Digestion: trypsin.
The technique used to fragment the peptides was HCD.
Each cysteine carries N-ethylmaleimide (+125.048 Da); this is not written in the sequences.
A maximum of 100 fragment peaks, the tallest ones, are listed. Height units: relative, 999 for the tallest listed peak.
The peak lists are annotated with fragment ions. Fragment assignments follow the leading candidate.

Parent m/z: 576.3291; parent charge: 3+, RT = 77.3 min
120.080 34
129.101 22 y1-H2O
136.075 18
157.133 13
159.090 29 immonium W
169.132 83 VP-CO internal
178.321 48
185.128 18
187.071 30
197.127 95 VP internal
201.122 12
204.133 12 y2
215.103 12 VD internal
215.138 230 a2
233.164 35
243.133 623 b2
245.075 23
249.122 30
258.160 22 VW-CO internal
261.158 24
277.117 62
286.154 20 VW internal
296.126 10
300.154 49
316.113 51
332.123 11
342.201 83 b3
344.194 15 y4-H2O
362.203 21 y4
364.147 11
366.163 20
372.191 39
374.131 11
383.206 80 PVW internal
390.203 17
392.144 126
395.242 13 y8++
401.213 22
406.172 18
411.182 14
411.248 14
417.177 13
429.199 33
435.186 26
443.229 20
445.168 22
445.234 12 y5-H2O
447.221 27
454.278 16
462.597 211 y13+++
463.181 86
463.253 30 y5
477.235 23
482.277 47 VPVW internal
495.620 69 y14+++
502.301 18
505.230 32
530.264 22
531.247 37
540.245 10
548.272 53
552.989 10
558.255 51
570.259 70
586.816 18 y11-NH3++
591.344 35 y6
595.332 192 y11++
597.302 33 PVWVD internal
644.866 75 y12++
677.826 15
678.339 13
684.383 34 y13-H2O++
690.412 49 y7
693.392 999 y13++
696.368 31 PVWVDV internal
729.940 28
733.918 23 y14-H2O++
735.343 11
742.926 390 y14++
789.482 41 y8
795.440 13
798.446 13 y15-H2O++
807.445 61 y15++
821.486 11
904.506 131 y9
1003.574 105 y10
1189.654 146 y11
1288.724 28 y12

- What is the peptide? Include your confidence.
    LEVPVWVDVVKTGTGK	confident